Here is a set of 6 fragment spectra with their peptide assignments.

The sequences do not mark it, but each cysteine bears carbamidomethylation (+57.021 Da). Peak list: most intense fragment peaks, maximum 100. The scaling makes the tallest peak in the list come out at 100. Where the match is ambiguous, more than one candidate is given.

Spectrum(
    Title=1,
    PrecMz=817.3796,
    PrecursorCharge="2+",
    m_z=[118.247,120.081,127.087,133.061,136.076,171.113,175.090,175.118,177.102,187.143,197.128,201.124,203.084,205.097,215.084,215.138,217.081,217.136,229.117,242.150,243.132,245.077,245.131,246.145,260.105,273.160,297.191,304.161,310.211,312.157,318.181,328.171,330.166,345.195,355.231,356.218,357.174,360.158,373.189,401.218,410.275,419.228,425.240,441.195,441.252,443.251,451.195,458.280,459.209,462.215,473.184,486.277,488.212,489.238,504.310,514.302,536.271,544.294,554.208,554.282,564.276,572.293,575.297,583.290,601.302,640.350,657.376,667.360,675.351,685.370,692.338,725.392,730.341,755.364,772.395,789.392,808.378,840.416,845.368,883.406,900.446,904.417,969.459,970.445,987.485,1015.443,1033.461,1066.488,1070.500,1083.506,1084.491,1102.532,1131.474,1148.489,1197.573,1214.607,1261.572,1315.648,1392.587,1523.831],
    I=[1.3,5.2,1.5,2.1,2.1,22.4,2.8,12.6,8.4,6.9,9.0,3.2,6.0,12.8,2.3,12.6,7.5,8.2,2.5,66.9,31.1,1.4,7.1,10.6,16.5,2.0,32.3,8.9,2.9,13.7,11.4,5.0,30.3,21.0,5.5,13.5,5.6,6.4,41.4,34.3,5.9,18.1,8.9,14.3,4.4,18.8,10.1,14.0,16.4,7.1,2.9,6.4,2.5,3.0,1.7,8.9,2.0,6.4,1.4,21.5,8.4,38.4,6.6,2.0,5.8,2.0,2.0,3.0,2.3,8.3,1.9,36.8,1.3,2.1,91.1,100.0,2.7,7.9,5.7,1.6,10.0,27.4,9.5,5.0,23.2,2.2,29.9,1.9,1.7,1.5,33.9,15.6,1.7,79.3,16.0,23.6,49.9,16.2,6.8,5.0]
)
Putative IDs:
* LGAMLDEDPQLM(ox)ER, very high, 99%
Peak labels: b_2 at 171.113 | y_1 at 175.118 | b_3 at 242.150 | GAM internal at 260.105 | y_2 at 304.161 | a_4 at 345.195 | MLD internal at 360.158 | b_4 at 373.189 | y_3 at 451.195 | a_5 at 458.280 | LDED internal at 473.184 | b_5 at 486.277 | y_4 at 564.276 | b_6-18 at 583.290 | b_6 at 601.302 | y_5 at 692.338 | y_6-64 at 725.392 | b_7 at 730.341 | y_6 at 789.392 | precursor-18^2 at 808.378 | y_7-64 at 840.416 | b_8 at 845.368 | y_7 at 904.417 | y_8-64 at 969.459 | y_8-18 at 1015.443 | y_8 at 1033.461 | y_9-64 at 1084.491 | y_9-17 at 1131.474 | y_9 at 1148.489 | y_10-64 at 1197.573 | y_10 at 1261.572

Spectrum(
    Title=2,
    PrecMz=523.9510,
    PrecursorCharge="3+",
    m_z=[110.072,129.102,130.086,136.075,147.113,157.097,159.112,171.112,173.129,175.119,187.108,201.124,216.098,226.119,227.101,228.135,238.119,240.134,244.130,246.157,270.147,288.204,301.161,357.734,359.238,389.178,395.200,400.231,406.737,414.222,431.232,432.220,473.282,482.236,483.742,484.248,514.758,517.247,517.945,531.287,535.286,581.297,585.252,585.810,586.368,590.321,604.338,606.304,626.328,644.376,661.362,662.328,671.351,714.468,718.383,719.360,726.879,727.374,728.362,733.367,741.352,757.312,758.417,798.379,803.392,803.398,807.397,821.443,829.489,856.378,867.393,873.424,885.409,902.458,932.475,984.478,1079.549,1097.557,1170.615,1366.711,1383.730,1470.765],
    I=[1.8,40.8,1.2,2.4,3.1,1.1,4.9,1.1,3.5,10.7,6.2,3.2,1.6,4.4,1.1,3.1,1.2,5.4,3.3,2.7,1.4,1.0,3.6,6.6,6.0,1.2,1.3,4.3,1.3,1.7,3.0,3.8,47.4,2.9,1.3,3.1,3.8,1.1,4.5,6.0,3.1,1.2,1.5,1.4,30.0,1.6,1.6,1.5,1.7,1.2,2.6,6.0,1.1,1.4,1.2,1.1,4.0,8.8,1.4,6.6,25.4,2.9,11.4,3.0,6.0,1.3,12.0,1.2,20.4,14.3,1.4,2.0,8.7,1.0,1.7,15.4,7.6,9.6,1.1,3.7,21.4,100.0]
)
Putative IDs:
* VSGRPEDDKINLAR, very high, 99%
Peak labels: a_2 at 159.112 | y_1 at 175.119 | b_2 at 187.108 | b_3-18 at 226.119 | PE internal at 227.101 | IN internal at 228.135 | b_3 at 244.130 | y_2 at 246.157 | SGR internal at 301.161 | y_6^2 at 357.734 | y_3 at 359.238 | b_4 at 400.231 | y_7-17^2 at 406.737 | y_4 at 473.282 | b_9-18^2 at 483.742 | precursor-18^3 at 517.945 | PEDDK internal at 585.252 | y_10^2 at 585.810 | y_5 at 586.368 | b_11^2 at 606.304 | b_6 at 626.328 | y_6 at 714.468 | y_13-18^2 at 726.879 | y_13-17^2 at 727.374 | b_7 at 741.352 | y_7 at 829.489 | b_8 at 856.378 | b_9 at 984.478 | b_10-18 at 1079.549 | b_10 at 1097.557 | y_10 at 1170.615 | y_12-17 at 1366.711 | y_12 at 1383.730 | y_13 at 1470.765

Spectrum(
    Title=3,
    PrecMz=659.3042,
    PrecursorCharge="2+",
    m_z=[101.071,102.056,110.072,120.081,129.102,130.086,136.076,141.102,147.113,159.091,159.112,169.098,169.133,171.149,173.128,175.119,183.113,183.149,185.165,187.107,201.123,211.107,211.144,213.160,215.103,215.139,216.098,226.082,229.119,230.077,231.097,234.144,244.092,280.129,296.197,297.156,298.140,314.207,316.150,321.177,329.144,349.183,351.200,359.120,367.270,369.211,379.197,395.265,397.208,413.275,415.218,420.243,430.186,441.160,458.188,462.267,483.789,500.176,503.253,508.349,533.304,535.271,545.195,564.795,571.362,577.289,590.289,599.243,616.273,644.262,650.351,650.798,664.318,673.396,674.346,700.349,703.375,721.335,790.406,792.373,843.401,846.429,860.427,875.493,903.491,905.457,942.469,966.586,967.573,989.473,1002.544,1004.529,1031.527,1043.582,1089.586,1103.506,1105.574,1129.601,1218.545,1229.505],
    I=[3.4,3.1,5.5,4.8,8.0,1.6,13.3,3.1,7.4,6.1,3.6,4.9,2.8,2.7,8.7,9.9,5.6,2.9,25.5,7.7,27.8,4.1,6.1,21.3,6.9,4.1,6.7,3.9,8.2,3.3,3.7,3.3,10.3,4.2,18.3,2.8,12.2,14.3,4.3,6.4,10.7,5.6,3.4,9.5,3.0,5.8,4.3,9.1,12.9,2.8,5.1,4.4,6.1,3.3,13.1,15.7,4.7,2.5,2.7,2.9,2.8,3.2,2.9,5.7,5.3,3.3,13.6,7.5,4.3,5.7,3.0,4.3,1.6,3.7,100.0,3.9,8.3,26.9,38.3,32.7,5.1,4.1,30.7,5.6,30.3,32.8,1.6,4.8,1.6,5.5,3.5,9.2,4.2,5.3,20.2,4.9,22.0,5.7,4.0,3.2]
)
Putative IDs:
* VDNEWPDISSR, very high, 99%
Peak labels: immonium E at 102.056 | immonium W at 159.091 | y_1 at 175.119 | a_2 at 187.107 | b_2 at 215.103 | DIS-18 internal at 298.140 | DIS internal at 316.150 | b_3 at 329.144 | y_3 at 349.183 | DNE internal at 359.120 | b_4-17 at 441.160 | b_4 at 458.188 | y_4 at 462.267 | DNEW internal at 545.195 | y_5 at 577.289 | a_5 at 616.273 | b_5 at 644.262 | precursor-17^2 at 650.798 | y_6 at 674.346 | y_7-17 at 843.401 | y_7 at 860.427 | y_8 at 989.473 | y_9 at 1103.506 | y_10 at 1218.545

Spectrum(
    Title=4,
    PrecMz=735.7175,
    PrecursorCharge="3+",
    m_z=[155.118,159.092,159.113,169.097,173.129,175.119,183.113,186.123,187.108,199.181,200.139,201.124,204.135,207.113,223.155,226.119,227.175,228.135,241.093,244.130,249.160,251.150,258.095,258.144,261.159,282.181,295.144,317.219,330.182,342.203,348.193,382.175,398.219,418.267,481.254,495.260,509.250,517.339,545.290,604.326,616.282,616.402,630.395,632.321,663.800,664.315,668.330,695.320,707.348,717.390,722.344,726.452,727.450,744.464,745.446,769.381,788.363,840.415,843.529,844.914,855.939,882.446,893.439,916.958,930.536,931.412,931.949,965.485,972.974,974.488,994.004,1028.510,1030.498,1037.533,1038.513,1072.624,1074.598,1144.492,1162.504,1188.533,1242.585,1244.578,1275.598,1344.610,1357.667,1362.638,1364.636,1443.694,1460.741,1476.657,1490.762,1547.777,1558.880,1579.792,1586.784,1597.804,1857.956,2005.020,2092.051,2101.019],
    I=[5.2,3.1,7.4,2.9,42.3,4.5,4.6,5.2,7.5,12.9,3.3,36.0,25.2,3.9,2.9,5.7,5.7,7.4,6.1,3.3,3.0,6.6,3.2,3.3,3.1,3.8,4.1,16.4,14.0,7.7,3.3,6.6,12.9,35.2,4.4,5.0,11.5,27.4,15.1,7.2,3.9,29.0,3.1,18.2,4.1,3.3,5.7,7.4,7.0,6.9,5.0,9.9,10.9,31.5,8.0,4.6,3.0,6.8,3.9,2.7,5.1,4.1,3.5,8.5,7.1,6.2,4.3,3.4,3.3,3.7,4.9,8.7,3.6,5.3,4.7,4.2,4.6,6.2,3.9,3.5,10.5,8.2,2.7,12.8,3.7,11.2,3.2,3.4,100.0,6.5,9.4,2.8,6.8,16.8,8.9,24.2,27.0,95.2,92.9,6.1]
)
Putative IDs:
* LSFFLHPCEGSSVQVVTLGK, very high, 99%
Peak labels: y_3^2 at 159.113 | a_2 at 173.129 | b_2-18 at 183.113 | y_2-18 at 186.123 | y_2-17 at 187.108 | VQ-28 internal at 200.139 | b_2 at 201.124 | y_2 at 204.135 | LH-28 internal at 223.155 | VQ internal at 228.135 | LH internal at 251.150 | FL internal at 261.159 | FF internal at 295.144 | y_3 at 317.219 | b_3-18 at 330.182 | b_3 at 348.193 | SFF internal at 382.175 | FLH internal at 398.219 | y_4 at 418.267 | b_4 at 495.260 | y_5 at 517.339 | FFLH internal at 545.290 | y_6 at 616.402 | b_13-18^2 at 722.344 | y_7-18 at 726.452 | y_7 at 744.464 | y_8 at 843.529 | b_15^2 at 844.914 | y_16^2 at 855.939 | y_18-18^2 at 994.004 | y_19-18^2 at 1037.533 | b_11 at 1275.598 | b_12-18 at 1344.610 | b_13-18 at 1443.694 | y_14 at 1460.741 | y_15-18 at 1579.792 | y_15 at 1597.804 | y_17 at 1857.956 | y_18 at 2005.020 | y_19 at 2092.051

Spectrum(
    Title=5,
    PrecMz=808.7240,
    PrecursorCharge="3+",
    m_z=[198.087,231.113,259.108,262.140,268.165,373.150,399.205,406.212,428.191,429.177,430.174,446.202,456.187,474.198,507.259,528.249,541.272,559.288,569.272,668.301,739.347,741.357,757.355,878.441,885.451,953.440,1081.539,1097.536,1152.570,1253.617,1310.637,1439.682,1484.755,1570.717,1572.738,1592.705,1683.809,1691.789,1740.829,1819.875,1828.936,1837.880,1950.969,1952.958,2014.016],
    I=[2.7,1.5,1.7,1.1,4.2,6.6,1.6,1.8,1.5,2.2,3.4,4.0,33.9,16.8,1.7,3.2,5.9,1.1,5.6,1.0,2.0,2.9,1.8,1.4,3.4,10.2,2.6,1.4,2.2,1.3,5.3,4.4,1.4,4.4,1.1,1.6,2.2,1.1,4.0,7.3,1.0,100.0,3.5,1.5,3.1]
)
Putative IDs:
* (pyro)-QFNTIPGLMEGTAKPDYATCVK, very high, 99%
Peak labels: a_2 at 231.113 | b_2 at 259.108 | IPG internal at 268.165 | b_3 at 373.150 | PGLM internal at 399.205 | y_3 at 406.212 | a_4 at 446.202 | b_4-18 at 456.187 | b_4 at 474.198 | y_4 at 507.259 | PGLME internal at 528.249 | y_9^2 at 541.272 | b_5-18 at 569.272 | b_7 at 741.357 | y_8 at 953.440 | y_9 at 1081.539 | y_10 at 1152.570 | y_11 at 1253.617 | y_12 at 1310.637 | y_13 at 1439.682 | y_14 at 1570.717 | b_16 at 1683.809 | y_16 at 1740.829 | y_17-18 at 1819.875 | y_17 at 1837.880 | y_18 at 1950.969

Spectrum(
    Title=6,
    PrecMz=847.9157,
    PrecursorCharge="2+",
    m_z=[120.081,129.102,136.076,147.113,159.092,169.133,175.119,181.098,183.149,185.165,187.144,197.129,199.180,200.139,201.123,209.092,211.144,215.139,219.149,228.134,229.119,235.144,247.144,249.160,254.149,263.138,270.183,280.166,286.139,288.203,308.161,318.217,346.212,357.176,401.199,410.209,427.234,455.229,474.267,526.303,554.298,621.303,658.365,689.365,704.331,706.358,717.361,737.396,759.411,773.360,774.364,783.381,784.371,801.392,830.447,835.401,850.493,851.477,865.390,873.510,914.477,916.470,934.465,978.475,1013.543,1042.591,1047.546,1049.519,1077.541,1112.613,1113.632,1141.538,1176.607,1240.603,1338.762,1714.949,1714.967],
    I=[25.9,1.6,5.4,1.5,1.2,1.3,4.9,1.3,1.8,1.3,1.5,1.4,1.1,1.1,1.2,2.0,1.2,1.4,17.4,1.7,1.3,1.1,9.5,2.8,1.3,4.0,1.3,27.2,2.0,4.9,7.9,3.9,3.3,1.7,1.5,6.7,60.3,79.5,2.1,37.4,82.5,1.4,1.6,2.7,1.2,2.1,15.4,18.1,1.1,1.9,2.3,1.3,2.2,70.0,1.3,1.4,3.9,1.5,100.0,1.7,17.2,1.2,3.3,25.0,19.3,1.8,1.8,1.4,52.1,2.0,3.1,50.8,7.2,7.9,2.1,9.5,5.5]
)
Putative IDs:
* (pyro)-QPVFVYIPM(ox)M(ox)GELR, very high, 99%
Peak labels: immonium F at 120.081 | immonium Y at 136.076 | PV-28 internal at 169.133 | y_1 at 175.119 | a_2 at 181.098 | IP-28 internal at 183.149 | PV internal at 197.129 | b_2 at 209.092 | IP internal at 211.144 | VF-28 internal at 219.149 | VY-28 internal at 235.144 | VF internal at 247.144 | VY internal at 263.138 | a_3 at 280.166 | y_2 at 288.203 | b_3 at 308.161 | VFV internal at 346.212 | FVY internal at 410.209 | a_4 at 427.234 | b_4 at 455.229 | y_4 at 474.267 | a_5 at 526.303 | b_5 at 554.298 | y_5 at 621.303 | a_6 at 689.365 | b_6 at 717.361 | y_7-64 at 801.392 | b_7 at 830.447 | y_7 at 865.390 | y_8-64 at 914.477 | y_8 at 978.475 | y_9-64 at 1077.541 | y_9 at 1141.538 | y_10-64 at 1176.607 | y_10 at 1240.603

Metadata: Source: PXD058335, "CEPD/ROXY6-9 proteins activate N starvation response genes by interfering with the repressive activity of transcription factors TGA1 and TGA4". The sample was taken from Arabidopsis thaliana. Proximity labeling (TurboID) was used to identify proteins near the glutaredoxin-like protein ROXY9/CEPD in Arabidopsis roots, to understand how CEPDs activate nitrogen starvation response genes through TGA1/TGA4 transcription factors. Roots from UBQ10:HA2-TurboID-ROXY9 lines (cepd quadruple mutant background) and a UBQ10:HA2-TurboID control line, grown under full-nutrition or full-to-low nitrogen transfer regimes, were biotin-labeled in 4 independent experiments. Digested with trypsin. Mass spectrometer: Q Exactive HF. Fragments with a clear isotope pattern were recalculated as singly charged ions.